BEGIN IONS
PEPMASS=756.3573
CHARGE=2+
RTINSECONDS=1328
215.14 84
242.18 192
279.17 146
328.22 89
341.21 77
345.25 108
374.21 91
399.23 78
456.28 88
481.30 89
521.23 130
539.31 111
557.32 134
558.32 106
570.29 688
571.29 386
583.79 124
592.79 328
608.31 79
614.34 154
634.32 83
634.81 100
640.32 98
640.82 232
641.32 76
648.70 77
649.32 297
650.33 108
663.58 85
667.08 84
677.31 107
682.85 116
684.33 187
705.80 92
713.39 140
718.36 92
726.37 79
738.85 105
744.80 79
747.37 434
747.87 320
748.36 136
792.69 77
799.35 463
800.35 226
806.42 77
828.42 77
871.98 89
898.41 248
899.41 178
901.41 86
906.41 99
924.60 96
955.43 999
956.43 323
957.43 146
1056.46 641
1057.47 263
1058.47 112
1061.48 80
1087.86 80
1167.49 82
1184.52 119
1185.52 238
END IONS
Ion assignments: y2 279.17, y5 570.29, y6 684.33, y7 799.35, y8 898.41, y9 955.43, y10 1056.46, y11 1184.52, y11(2+) 592.79, y12(2+) 649.32, b2 215.14, b3 328.22, b4 456.28, b5 557.32, b6 614.34, b7 713.39, b8 828.42, y3-NH3 399.23, y11-NH3 1167.49, b5-H2O 539.31, b12-H2O(2+) 608.31, precursor-H2O(2+) 747.37, y7+i 800.35, y8+i 899.41, y9+i 956.43, y10+i 1057.47
Matches:
- DVIQTGVDNPGHPY (99%)
Modifications: none
Elemental formula: C66H98N18O23
Monoisotopic mass: 1510.7052 Da
Error: -3.4 ppm
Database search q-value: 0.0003
Protein: Creatine kinase B-type (CKB, P12277)
Position in protein: 55-68
Species: Homo sapiens
Neutral mass: 1510.700 Da
Termini: one end was not made by the enzyme

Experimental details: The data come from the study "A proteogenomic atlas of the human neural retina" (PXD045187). Sample organism: Homo sapiens. Retina homogenised, reduced/alkylated, in-solution digestion with trypsin, chymotrypsin or LysC+AspN; Evosep One C18 (30 samples/day), timsTOF Pro 2, positive mode dda-PASEF. Protein cleavage by chymotrypsin. Acquisition instrument: timsTOF Pro 2. Fragment masses are of low resolution, good to about 0.5 m/z.